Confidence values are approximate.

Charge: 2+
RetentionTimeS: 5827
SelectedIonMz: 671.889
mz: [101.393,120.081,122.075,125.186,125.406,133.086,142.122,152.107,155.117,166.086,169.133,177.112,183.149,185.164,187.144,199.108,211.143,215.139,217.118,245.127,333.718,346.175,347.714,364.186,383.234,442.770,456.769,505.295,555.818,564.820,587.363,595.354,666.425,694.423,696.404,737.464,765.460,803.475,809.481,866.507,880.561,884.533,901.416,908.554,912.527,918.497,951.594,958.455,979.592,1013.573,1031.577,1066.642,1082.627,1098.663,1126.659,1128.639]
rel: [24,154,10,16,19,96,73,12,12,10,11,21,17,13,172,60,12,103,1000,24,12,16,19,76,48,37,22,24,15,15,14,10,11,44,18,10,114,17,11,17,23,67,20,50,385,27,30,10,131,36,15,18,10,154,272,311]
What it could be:
1) ITPLDRLVAFPT - 0.99
PTMs: none | Formula: C63H103N15O17 | Taxon: Homo sapiens | Stretches of unproven order: I1-T2, P11-T12
Matched peaks:
120.081 → immonium F
183.149 → internal PL-CO
187.144 → a2
199.108 → y2-H2O
211.143 → internal PL
215.139 → b2
217.118 → y2
245.127 → internal FP
346.175 → y3-H2O
364.186 → y3
555.818 → y10-H2O 2+
564.820 → y10 2+
595.354 → internal PLDRL
694.423 → internal PLDRLV
696.404 → b6
803.475 → y7
809.481 → b7
880.561 → a8
908.554 → b8
918.497 → y8
951.594 → a9
979.592 → b9
1013.573 → y9-H2O
1031.577 → y9
1098.663 → a10
1126.659 → b10
1128.639 → y10

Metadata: organism=Homo sapiens. Sarkosyl-insoluble filaments were extracted from cortex of individuals with FTLD-TDP Type C and analysed by chymotryptic peptide mass spectrometry. The aim was to identify the proteins that make up the filaments, including ANXA11 together with TDP-43. Runs are STAGE-tip peptide fractions from two individuals. The sample: material: prefrontal cortex, sarkosyl-insoluble filament extract; clinical group: FTLD-TDP type C; extract: sarkosyl-insoluble, chymotrypsin digest; fraction: 2. enzyme=chymotrypsin. Fragmentation was carried out by HCD, with Q Exactive Plus as the instrument.